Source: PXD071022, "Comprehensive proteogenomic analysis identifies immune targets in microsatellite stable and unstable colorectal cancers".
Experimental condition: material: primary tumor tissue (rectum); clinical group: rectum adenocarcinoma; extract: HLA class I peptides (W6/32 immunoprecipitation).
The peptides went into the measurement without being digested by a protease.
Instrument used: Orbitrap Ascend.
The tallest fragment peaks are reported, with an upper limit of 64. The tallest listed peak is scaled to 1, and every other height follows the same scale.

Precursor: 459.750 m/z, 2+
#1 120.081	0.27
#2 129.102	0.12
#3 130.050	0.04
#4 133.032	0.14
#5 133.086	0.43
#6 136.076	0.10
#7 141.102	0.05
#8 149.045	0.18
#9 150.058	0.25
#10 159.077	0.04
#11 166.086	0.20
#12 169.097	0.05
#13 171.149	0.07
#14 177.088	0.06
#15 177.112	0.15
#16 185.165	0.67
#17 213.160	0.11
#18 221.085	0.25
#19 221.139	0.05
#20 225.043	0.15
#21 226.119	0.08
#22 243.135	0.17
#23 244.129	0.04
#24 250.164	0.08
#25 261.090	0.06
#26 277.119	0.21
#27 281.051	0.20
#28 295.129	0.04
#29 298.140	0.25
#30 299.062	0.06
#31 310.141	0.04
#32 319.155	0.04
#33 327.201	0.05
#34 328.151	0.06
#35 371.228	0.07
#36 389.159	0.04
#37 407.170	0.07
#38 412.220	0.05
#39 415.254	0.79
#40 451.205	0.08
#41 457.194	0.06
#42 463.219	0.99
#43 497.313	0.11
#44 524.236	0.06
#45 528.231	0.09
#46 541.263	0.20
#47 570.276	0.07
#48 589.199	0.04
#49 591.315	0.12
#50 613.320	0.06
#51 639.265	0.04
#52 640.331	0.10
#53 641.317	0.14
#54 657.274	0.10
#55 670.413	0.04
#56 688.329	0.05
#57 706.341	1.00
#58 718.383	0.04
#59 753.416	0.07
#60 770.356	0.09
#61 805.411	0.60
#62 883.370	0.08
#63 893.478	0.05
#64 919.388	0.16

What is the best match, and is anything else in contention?
1. IVDKPAEF | very high, 99%

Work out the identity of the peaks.
| m/z | ion |
|---|---|
| 166.086 | y1+ |
| 295.129 | y2+ |
| 463.219 | y4+ |
| 591.315 | y5+ |
| 706.341 | y6+ |
| 805.411 | y7+ |
| 213.160 | b2+ |
| 753.416 | b7+ |
| 277.119 | y2-H2O+ |
| 688.329 | y6-H2O+ |
| 185.165 | a2+ |
| 141.102 | int(PA-CO) |
| 169.097 | int(PA) |
| 244.129 | int(DK) |
| 298.140 | int(PAE) |
| 412.220 | int(DKPA) |
| 120.081 | immonium F |